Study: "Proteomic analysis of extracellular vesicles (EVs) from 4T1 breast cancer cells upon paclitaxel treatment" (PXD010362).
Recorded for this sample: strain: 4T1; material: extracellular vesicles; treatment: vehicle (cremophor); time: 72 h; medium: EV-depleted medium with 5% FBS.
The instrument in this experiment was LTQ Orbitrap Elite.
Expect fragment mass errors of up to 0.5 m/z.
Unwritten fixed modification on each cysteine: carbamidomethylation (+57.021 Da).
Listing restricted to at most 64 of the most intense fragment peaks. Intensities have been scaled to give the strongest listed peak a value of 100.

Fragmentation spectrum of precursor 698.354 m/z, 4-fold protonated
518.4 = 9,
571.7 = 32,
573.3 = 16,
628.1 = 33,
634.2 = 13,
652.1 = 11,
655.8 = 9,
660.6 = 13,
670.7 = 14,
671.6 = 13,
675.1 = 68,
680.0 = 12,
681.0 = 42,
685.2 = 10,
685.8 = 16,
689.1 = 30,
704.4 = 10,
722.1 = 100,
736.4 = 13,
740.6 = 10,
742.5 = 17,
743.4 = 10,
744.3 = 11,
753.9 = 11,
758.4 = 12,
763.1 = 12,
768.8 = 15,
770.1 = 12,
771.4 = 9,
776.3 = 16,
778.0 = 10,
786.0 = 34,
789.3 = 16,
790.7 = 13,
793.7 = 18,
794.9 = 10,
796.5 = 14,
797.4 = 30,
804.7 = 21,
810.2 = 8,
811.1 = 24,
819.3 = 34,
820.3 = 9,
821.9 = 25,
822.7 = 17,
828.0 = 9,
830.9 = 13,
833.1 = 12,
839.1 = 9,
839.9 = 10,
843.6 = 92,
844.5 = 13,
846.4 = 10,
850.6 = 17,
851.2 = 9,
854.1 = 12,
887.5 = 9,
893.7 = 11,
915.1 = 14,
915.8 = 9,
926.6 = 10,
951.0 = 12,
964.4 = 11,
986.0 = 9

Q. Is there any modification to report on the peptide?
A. No modification to report.

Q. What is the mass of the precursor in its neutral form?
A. By the relation M = (m/z − 1.00728) × 4, M is 2789.387 Da.

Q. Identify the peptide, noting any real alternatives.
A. QLFALSCAAEEQGMLPEDLSGVIRR
Reliability: 0.99
Next best: none

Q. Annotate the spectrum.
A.
  573.3 b5
  675.1 b12^2+
  722.1 y13^2+
  786.0 y14^2+
  850.6 y15^2+ or y23^3+
  915.1 y16^2+
  986.0 y18^2+